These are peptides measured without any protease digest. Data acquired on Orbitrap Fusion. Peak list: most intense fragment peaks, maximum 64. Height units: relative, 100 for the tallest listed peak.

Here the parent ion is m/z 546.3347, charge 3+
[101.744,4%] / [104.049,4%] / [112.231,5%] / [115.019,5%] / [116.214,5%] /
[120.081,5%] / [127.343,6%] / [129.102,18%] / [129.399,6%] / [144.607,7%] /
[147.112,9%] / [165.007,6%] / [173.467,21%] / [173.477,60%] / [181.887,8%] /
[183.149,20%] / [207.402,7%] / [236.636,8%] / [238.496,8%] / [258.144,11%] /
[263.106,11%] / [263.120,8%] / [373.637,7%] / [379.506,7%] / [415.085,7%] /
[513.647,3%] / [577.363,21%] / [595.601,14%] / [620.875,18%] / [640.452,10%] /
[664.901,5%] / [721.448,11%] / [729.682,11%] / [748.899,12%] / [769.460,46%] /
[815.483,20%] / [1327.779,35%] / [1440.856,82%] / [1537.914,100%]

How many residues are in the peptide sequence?
Residue count: 15.

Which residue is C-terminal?
That is lysine (K).

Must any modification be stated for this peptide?
No reportable modification.

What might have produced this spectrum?
VPLSSPLKVDLVLEK
Conf.: 99%

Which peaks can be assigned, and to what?
y14 = 1537.914 | y13 = 1440.856 | y14 2+ = 769.460 | y12 = 1327.779 | y10 2+ = 577.363 | y7 = 815.483 | y1-H2O = 129.102 | y11 2+ = 620.875 | y2-H2O = 258.144 | y1 = 147.112

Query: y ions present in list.
y1, y7, y10, y11, y12, y13 and y14.

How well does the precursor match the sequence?
Computed m/z 546.3343, giving +0.7 ppm error.

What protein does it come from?
Ganglioside GM2 activator (GM2A, P17900), residues 74 to 88.